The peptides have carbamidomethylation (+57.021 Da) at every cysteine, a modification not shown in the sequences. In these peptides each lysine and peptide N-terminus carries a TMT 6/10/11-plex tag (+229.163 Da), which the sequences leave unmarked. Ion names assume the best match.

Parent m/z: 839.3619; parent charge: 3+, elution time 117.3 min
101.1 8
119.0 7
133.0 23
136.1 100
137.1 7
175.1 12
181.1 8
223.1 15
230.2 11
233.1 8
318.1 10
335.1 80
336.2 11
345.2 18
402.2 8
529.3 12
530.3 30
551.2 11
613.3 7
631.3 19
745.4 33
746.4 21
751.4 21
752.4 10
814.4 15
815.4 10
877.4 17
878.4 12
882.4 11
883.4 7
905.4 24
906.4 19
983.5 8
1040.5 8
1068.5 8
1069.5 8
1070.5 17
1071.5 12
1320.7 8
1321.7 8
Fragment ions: 175.1 -> y1 | 335.1 -> y2 | 551.2 -> y4 | 751.4 -> y6 | 882.4 -> y7 | 983.5 -> y8 | 1070.5 -> y9 | 1320.7 -> y11 | 345.2 -> b1 | 402.2 -> b2 | 530.3 -> b3 | 631.3 -> b4 | 745.4 -> b5 | 905.4 -> b6 | 1068.5 -> b7 | 318.1 -> y2-NH3 | 613.3 -> b4-H2O | 1040.5 -> a7 | 877.4 -> a6 or y14-H2O++ | 136.1 -> immonium Y | 746.4 -> b5 isotope | 752.4 -> y6 isotope | 1071.5 -> y9 isotope | 1321.7 -> y11 isotope
Interpretation: N[Deamidated]GQTNCYQSYSTMSITDCR
How sure: near certain
Close rivals: n/a
Modified residues: deamidation on N1; Monoisotopic mass: 2515.0617 Da; Mass error: +0.9 ppm; Explained intensity: 73%; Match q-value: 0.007; Species: Bos taurus

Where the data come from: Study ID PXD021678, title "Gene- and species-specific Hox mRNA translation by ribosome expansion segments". Taxon: Mus musculus. The study asks how a stem-loop in the 5' UTR of mouse Hoxa9 mRNA recruits ribosomes through rRNA expansion segment ES9S. RNA-protein complexes were pulled down with 4xS1m-aptamer fusion RNAs (Hoxa9 elements P3 and P4 in C3H/10T1/2 cell lysate; Hoxa9 IRES180 and an unrelated viral IRES in E11.5 embryo lysate) against an aptamer-only control, and quantified by TMT 6plex. 4xS1m aptamer RNA affinity pulldown from cryomilled lysates, RNase A elution, reduction/alkylation, trypsin digestion, C18 desalting, TMT 6plex labelling; nano-UPLC C18 180 min gradient, Orbitrap Elite data-dependent top-15 HCD. Enzymatic digestion was performed using trypsin. The instrument was LTQ Orbitrap Elite, and the fragmentation method was HCD. The fragment scans are low resolution (about ±0.5 m/z).